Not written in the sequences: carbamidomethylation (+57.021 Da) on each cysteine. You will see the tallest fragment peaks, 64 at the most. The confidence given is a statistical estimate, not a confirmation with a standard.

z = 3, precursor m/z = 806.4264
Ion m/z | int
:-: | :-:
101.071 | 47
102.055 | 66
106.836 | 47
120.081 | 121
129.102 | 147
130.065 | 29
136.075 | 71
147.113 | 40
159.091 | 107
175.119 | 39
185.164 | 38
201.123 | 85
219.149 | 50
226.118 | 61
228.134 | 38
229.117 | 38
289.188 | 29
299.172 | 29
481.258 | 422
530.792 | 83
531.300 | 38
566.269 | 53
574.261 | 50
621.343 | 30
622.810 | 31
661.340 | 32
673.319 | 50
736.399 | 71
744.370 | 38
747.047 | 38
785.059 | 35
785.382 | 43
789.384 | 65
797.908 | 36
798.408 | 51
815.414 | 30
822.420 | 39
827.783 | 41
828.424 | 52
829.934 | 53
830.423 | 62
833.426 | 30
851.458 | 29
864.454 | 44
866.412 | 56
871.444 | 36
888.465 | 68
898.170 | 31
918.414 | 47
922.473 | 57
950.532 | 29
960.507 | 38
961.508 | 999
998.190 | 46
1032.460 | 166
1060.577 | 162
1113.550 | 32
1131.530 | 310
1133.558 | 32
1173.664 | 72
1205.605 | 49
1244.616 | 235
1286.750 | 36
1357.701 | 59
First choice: no peptide assigned
Precursor neutral mass: 2416.257 Da

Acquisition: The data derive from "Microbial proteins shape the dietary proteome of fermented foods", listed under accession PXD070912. The protease used was trypsin. Precursors were fragmented using HCD; instrument: Orbitrap Exploris 480.